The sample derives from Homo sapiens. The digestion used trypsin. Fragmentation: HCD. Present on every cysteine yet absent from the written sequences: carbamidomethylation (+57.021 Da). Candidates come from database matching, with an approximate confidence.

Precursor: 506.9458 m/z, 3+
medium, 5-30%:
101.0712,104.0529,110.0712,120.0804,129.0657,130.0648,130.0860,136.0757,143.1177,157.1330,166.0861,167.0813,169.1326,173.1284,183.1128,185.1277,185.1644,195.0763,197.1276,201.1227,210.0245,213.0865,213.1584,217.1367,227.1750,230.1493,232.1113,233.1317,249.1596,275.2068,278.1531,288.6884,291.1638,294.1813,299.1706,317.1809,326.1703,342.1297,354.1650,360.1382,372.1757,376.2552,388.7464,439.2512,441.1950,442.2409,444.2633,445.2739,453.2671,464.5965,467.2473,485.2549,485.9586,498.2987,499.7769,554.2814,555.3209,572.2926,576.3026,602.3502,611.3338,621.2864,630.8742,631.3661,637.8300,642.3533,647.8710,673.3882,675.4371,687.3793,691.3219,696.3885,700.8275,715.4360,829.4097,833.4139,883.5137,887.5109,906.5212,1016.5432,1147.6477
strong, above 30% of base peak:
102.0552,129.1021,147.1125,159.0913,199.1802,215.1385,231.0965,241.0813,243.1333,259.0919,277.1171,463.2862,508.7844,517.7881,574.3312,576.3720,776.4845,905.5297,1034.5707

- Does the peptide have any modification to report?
  No, there is none to report.

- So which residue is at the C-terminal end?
  K, that is, lysine.

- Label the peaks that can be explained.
  147.1125 y1 +K, 275.2068 y2 +K, 376.2552 y3 +T, 463.2862 y4 +S, 576.3720 y5 +I, 288.6884 y5++, 675.4371 y6 +V, 776.4845 y7 +T, 388.7464 y7++, 905.5297 y8 +E, 453.2671 y8++, 1034.5707 y9 +E, 517.7881 y9++, 1147.6477 y10 +L, 574.3312 y10++, 630.8742 y11++ +I, 259.0919 b2 +EE, 372.1757 b3 +I, 485.2549 b4 +L, 129.1021 y1-H2O, 130.0860 y1-NH3, 445.2739 y4-H2O, 887.5109 y8-H2O, 444.2633 y8-H2O++, 508.7844 y9-H2O++, 241.0813 b2-H2O, 354.1650 b3-H2O, 467.2473 b4-H2O, 102.0552 a1, 231.0965 a2, 173.1284 internal-TV-CO, 183.1128 internal-TV-H2O, 185.1644 internal-VI-CO, 199.1802 internal-IL-CO, 201.1227 internal-TV, 213.1584 internal-VI, 215.1385 internal-EI-CO, 227.1750 internal-IL, 230.1493 internal-TK, 243.1333 internal-EI, 299.1706 internal-STK-H2O, 317.1809 internal-STK, 342.1297 internal-EET-H2O, 360.1382 internal-EET

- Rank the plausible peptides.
  1) EEILEETVISTKK, probability 0.99

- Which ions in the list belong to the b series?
  b2, b3 and b4.

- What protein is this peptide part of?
  Alpha-internexin (INA, Q16352), residues 471 to 483.

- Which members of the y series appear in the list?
  y1, y2, y3, y4, y5, y6, y7, y8, y9, y10 and y11.